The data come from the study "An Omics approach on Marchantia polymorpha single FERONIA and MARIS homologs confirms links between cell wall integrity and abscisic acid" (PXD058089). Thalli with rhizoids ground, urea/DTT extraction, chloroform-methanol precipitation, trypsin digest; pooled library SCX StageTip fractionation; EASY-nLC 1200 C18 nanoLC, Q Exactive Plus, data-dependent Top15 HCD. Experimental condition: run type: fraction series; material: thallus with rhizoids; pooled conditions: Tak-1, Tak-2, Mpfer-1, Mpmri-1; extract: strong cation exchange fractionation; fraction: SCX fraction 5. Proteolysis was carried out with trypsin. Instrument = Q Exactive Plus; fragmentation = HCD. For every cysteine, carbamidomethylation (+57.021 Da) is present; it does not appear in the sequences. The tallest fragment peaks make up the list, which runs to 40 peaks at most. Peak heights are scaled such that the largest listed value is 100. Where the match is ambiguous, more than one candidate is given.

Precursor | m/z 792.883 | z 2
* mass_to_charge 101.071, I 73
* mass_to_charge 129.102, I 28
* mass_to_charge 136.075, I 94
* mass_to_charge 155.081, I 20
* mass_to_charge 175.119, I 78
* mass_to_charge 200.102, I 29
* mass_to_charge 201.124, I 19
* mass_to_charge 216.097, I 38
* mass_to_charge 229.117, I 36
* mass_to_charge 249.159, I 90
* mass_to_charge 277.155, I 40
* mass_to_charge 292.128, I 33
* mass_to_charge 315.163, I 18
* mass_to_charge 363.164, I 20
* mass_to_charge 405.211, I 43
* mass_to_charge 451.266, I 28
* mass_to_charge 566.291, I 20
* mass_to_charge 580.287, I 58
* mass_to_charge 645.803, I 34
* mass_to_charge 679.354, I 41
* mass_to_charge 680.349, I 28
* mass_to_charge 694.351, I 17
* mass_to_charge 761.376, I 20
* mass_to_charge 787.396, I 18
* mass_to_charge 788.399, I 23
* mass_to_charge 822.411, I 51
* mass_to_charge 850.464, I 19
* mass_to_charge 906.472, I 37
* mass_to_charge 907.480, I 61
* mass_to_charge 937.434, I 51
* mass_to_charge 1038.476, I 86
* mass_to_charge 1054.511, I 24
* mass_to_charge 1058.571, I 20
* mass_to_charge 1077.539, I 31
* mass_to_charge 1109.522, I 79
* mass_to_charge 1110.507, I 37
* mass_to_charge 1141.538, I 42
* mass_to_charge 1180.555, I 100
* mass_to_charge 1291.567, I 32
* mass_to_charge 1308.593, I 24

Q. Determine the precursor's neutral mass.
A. Neutral mass = 2 × (m/z − 1.00728) = 1583.751 Da.

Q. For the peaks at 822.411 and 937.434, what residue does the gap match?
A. A gap of 115.023 fits aspartate (D), residue mass 115.027.

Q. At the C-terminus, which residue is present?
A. The residue is arginine (R).

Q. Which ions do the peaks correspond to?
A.
- imm(Q), 101.071
- imm(Y), 136.075
- y1, 175.119
- internal-QA, 200.102
- a2, 249.159
- b2, 277.155
- internal-YQ, 292.128
- internal-YQA, 363.164
- b3, 405.211
- y3, 451.266
- y4, 566.291
- y11-18^2, 645.803
- y5, 694.351
- y6, 822.411
- y7, 937.434
- y8, 1038.476
- y9, 1109.522
- y10, 1180.555

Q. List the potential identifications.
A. IYQAATDQQDYLR
Estimated probability: 99%

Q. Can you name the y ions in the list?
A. y1, y3, y4, y5, y6, y7, y8, y9 and y10.